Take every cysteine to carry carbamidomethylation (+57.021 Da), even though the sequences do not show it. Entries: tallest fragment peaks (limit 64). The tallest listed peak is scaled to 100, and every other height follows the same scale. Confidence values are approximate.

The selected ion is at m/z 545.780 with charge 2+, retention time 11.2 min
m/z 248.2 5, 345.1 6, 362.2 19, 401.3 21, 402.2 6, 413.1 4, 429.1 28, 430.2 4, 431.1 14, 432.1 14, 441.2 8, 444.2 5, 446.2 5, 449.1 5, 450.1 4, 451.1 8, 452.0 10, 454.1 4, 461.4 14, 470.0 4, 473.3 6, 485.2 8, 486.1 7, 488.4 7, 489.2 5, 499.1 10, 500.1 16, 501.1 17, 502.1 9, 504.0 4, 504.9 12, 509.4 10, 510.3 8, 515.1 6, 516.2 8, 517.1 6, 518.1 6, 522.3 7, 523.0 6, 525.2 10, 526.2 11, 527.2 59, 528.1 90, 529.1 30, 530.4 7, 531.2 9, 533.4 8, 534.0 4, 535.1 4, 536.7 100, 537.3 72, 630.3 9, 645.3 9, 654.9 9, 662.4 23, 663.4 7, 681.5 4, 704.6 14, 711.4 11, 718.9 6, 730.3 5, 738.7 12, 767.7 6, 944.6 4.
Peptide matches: {"(-17.03)-QGFLNSVNTK": "99%"}
Mods: cyclisation to pyroglutamate on the N-terminus
Explained intensity: 35%
Measured neutral mass: 1089.545 Da
Residues the ladder does not order: Q1-L4, N5-S6
Peak annotations: 248.2 [y2], 362.2 [y3], 461.4 [y4], 662.4 [y6], 429.1 [b4], 630.3 [b6], 944.6 [b9], 345.1 [y3-NH3], 444.2 [y4-NH3], 530.4 [y5-H2O], 531.2 [y5-NH3], 645.3 [y6-NH3], 525.2 [b5-H2O], 526.2 [b5-NH3], 711.4 [b7-H2O], 401.3 [a4], 536.7 [p-H2O++], 430.2 [b4 isotope], 663.4 [y6 isotope]

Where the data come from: This one is from Mus musculus. The sample: strain: Neuro2a; material: cells; treatment: biotin; extract: streptavidin pull-down, SDS-PAGE gel slice, in-gel trypsin digest; method: nanoLC C18, LTQ-Orbitrap Velos Pro, data-dependent CID. Digestion: trypsin. Low-resolution MS/MS; allow 0.5 m/z on fragment masses.